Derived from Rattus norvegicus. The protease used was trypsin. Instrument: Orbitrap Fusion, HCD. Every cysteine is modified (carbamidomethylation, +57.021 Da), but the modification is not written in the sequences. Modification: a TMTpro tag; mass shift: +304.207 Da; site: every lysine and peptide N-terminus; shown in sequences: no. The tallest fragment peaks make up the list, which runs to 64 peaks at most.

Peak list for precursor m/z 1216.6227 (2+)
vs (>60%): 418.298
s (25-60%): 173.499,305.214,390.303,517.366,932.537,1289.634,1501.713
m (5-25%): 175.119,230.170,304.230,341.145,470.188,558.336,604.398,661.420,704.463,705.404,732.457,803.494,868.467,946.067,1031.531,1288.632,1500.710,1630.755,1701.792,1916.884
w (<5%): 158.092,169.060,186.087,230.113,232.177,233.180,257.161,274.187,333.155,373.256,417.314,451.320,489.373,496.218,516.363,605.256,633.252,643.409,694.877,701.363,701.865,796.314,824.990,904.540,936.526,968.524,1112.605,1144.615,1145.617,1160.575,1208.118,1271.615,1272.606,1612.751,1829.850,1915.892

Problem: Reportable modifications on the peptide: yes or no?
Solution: None to report.

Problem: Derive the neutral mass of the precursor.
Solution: Applying (m/z − 1.00728) × 2 yields 2431.231 Da.

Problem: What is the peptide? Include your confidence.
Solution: IVSGAAEPDQEYYFGQVVR (very strong, 99%)

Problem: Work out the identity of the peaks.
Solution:
158.09  y1-NH3
175.12  y1
186.09  internal GQ
257.16  y2-NH3
274.19  y2
305.21  whole tag
333.16  internal FGQ
341.15  internal PDQ
373.26  y3
390.30  a1
418.30  b1
470.19  internal EPDQ
489.37  a2
496.22  internal YFGQ
517.37  b2
558.34  y5
604.40  b3
633.25  internal PDQEY
643.41  b4-H2O
661.42  b4
704.46  a5
705.40  y6
732.46  b5
796.31  internal PDQEYY
803.49  b6
868.47  y7
904.54  a7
932.54  b7
1031.53  y8
1144.62  b9
1160.58  y9
1208.12  precursor-NH3^2
1271.62  y10-NH3
1288.63  y10
1289.63  y10+i
1500.71  y12
1915.89  y17

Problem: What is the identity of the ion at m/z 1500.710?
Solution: Identity of m/z 1500.710: y12 - the last 12 residues (PDQEYYFGQVVR), charge 1+.